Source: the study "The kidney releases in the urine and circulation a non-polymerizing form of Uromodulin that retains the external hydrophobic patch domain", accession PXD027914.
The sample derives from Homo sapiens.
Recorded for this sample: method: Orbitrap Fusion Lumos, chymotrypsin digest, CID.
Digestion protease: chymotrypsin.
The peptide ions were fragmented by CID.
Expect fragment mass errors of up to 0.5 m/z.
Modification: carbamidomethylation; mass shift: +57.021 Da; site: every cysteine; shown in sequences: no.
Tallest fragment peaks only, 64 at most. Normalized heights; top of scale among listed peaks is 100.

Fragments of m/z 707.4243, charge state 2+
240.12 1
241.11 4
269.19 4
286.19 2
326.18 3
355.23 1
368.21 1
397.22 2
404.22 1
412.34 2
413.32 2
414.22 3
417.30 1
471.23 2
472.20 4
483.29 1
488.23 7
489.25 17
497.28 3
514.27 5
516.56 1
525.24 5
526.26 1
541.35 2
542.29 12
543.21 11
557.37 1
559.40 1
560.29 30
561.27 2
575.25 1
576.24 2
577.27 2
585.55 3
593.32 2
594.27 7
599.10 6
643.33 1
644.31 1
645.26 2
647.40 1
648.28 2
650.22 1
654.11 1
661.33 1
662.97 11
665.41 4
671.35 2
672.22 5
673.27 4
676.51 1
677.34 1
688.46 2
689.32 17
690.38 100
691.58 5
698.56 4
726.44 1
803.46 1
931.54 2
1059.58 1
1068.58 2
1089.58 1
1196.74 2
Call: LIQKKDEAAAKKA
Confidence: very high, 99%
Modified residues: none
Formula: C62H112N18O19
Error: -0.8 ppm
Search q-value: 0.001
Protein: Solute carrier family 2, facilitated glucose transporter member 5 (SLC2A5, P22732)
Location: 221-233
Organism: Homo sapiens
Measured neutral mass: 1412.834 Da
Residues the ladder does not order: L1-K4, K5-A8
Annotated peaks: y6-NH3 at 542.29, b12(2+) at 662.97, y5 at 488.23, b10 at 1068.58, b5-H2O at 593.32, y6-H2O at 541.35, y9 at 931.54, y5-NH3 at 471.23